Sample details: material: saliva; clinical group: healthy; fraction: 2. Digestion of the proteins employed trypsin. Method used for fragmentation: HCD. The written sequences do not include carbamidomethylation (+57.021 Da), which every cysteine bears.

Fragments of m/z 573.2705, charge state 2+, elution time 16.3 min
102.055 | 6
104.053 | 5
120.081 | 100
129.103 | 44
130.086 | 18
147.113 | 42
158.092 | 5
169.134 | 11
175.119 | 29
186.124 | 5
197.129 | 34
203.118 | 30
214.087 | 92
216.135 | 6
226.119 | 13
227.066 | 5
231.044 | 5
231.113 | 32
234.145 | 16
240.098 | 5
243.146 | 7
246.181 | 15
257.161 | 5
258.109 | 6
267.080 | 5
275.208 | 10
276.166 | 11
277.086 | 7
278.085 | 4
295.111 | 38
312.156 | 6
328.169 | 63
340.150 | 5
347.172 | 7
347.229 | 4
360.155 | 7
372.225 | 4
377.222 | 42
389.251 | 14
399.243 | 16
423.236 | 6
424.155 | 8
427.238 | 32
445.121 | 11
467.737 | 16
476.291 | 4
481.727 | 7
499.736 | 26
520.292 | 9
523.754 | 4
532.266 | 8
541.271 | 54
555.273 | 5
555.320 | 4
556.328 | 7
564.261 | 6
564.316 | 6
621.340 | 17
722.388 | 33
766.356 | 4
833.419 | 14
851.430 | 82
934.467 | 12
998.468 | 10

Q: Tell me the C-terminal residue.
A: K, that is, lysine.

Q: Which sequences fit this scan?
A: FM[Oxidation]ETTMNKK (99%)

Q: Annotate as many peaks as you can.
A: 147.113 -> y1 | 275.208 -> y2 | 389.251 -> y3 | 520.292 -> y4 | 621.340 -> y5 | 722.388 -> y6 | 851.430 -> y7 | 998.468 -> y8 | 499.736 -> y8²⁺ | 295.111 -> b2 | 424.155 -> b3 | 129.103 -> y1-H2O | 130.086 -> y1-NH3 | 372.225 -> y3-NH3 | 833.419 -> y7-H2O | 934.467 -> y8-CH4SO | 467.737 -> y8-CH4SO²⁺ | 231.113 -> b2-CH4SO | 360.155 -> b3-CH4SO | 541.271 -> parent-CH4SO²⁺ | 564.261 -> parent-H2O²⁺ | 102.055 -> imm E | 104.053 -> imm M | 120.081 -> imm F

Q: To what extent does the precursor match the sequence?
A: Calculated m/z 573.2701 implies an error of +0.7 ppm.

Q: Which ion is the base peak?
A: Peak at m/z 120.081, assigned imm F: the immonium ion of phenylalanine.